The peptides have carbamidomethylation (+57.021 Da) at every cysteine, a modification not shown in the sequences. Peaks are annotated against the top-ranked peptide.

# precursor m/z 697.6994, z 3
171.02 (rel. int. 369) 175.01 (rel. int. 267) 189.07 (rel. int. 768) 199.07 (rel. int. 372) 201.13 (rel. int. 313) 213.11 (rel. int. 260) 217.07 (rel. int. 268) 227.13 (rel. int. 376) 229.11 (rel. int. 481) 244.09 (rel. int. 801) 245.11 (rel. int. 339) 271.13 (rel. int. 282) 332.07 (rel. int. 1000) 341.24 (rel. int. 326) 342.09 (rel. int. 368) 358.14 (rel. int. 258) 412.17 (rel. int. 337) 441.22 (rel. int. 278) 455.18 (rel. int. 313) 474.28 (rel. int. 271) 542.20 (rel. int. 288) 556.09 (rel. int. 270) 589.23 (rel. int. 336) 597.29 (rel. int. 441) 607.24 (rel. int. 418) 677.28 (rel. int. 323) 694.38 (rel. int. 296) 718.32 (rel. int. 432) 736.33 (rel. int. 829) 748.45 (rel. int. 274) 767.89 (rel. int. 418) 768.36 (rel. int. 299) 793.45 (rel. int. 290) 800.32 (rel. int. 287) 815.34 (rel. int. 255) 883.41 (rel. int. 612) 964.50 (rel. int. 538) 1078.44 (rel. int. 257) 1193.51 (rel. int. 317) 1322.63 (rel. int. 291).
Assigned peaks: 189.07 [a2] | 199.07 [b2-H2O] | 217.07 [b2] | 244.09 [y2] | 332.07 [b3] | 441.22 [y11+++ or b8-H2O++] | 597.29 [y10++] | 718.32 [y12++] | 736.33 [b13++] | 748.45 [y6] | 767.89 [y13++] | 815.34 [y14-H2O++ or y14-NH3++] | 964.50 [y8]
Ranking:
#1 SEDLIVIEDLSEQFTKPK - fairly confident, 90%
Modified residues: none; Precursor error: -0.9 ppm; Explained intensity: 43%; Cleavages seen: 9 of 17; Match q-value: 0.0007; From protein: Large ribosomal subunit protein uL4 (rplD, Q110A8); Order taken from the database: S1-E2, I7-E8, D9-L10, S11-E12, F14-K16, P17-K18

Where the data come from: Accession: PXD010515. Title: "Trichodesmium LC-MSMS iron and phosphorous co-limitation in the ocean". The sample comes from Trichodesmium erythraeum IMS101. Sample details: strain: IMS101. Protein digestion was performed with trypsin. The measurements were made on Orbitrap Fusion. Low-resolution MS/MS; allow 0.5 m/z on fragment masses.